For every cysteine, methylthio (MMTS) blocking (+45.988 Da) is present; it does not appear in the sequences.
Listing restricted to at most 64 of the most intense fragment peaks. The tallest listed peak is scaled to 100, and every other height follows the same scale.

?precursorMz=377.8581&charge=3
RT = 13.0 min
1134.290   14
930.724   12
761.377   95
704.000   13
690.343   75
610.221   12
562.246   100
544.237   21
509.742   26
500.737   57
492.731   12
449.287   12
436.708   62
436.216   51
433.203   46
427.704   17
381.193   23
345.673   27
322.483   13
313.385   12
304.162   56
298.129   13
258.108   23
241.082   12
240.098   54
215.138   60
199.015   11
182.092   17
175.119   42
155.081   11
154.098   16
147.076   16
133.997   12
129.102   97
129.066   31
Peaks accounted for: 175.119 -> y1 +R, 304.162 -> y2 +E, 433.203 -> y3 +E, 562.246 -> y4 +E, 690.343 -> y5 +K, 345.673 -> y5^2+, 761.377 -> y6 +A, 381.193 -> y6^2+, 509.742 -> y8^2+ +EQ, 544.237 -> y4-H2O, 436.216 -> y7-H2O^2+, 436.708 -> y7-NH3^2+, 500.737 -> y8-H2O^2+, 215.138 -> a2, 240.098 -> int(EQ-H2O), 258.108 -> int(EQ)
Suggested sequence: LEQAKEEER
Assignment confidence: firm
PTMs: none; Chemical formula: C46H78N14O19; Calculated monoisotopic mass: 1130.5568 Da; Matched intensity: 70%; Backbone bonds with an ion: 7 of 8; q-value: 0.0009; Species: Marchantia polymorpha; Measured neutral mass: 1130.552 Da; Order not fixed by the main ion series: E2-Q3

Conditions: The sample comes from Marchantia polymorpha. The protein sample was treated with trypsin for digestion. The instrument in this experiment was Orbitrap Exploris 480; ions were fragmented by HCD.